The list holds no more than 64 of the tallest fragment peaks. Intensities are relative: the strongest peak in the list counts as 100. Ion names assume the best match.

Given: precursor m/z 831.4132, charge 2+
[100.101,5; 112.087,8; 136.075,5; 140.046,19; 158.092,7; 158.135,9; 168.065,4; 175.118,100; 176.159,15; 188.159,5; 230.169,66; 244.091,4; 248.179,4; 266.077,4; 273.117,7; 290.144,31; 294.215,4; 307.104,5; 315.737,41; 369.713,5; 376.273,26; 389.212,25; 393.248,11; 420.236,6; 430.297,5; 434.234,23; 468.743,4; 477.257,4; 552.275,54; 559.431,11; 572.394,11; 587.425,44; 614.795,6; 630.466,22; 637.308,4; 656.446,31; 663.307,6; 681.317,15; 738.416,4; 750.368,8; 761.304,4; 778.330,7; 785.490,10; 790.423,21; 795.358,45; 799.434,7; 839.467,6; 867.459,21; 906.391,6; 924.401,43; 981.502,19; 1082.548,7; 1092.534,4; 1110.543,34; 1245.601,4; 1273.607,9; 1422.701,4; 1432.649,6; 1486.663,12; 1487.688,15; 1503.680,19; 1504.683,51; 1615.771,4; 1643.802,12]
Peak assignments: {"y1 +R": 175.118, "y2 +D": 290.144, "y3 +V": 389.212, "y4 +Y": 552.275, "y5 +E": 681.317, "y6 +N": 795.358, "y7 +E": 924.401, "b1 +(+229.16)-K(+229.16)": 587.425, "b2 +C(+47.98)": 738.416, "b3 +E": 867.459, "b4 +N": 981.502, "b5 +E": 1110.543, "b6 +Y": 1273.607, "b6²⁺": 637.308, "b8 +VD": 1487.688, "y1-NH3": 158.092, "y2-NH3": 273.117, "y5-H2O": 663.307, "y6-NH3": 778.330, "y7-H2O": 906.391, "b5-H2O": 1092.534, "a1": 559.431, "a3": 839.467, "a5": 1082.548, "internal EN": 244.091, "Imm-R-NH3": 112.087, "Imm-Y": 136.075, "cleaved tag": 230.169}
Peptide matches:
1. (+229.16)-K(+229.16)C(+47.98)ENEYVDR: 90%
PTMs: a TMT 6/10/11-plex tag on the N-terminus, a TMT 6/10/11-plex tag on K1 and trioxidation on C2 | Monoisotopic mass: 1660.8132 Da | Bonds covered: 8 of 8 | Protein match: Propionyl-CoA carboxylase beta chain, mitochondrial (NEMVEDRAFT_v1g188859, A7SED5) | Residues: 489-497 | Stretches of unproven order: none

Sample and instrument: Source species: Nematostella vectensis. The sample: material: decellularized mesoglea (extracellular matrix). The peptides come from proteins digested with trypsin. Instrument | Q Exactive.